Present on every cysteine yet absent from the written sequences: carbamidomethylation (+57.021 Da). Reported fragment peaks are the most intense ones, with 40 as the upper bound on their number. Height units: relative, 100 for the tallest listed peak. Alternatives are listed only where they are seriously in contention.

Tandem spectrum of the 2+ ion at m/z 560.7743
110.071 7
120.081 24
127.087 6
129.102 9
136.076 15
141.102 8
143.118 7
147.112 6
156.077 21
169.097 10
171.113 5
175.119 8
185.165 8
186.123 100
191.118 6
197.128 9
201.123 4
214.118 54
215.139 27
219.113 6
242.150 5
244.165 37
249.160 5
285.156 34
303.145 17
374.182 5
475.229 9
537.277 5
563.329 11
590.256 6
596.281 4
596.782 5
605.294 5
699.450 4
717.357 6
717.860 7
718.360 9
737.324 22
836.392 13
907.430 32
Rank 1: NVAVFDTAFH [99%]
Modifications: none | Share of listed intensity explained: 63% | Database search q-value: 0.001 | Source protein: Acetate kinase (ackA, P0A6A5) | Residues: 145-154 | Organism: Escherichia coli | Neutral mass: 1119.534 Da | Peptide ends: one end was not made by the enzyme | Residues whose order the peaks leave open: N1-V2
What each peak is: 186.123 = a2, 214.118 = b2, 285.156 = b3, 907.430 = y8, 120.081 = immonium F, 737.324 = y6, 156.077 = y1, 303.145 = y2, 836.392 = y7, 475.229 = y4, 143.118 = int. VA-CO, 110.071 = immonium H, 219.113 = int. AF, 191.118 = int. AF-CO, 590.256 = y5, 171.113 = int. VA, 374.182 = y3

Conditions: Biological source: Escherichia coli. Escherichia coli was grown in M9 medium with glucose at several 13C atom abundances (natural abundance up to 99%) to provide partially labelled proteomes for developing and testing Aerith, a software tool that simulates and visualises isotopic envelopes of labelled peptides and metabolites. A few 50% runs were re-acquired with different precursor isolation windows. Conditions of this sample: material: cells; medium: M9 minimal medium with glucose; extract: TCA-acetone protein extract, FASP tryptic digest; treatment: 13C-glucose labelling; dose: 5% 13C atom abundance. The proteins had been digested by trypsin. Fragment spectra were generated by HCD and measured on Orbitrap Fusion.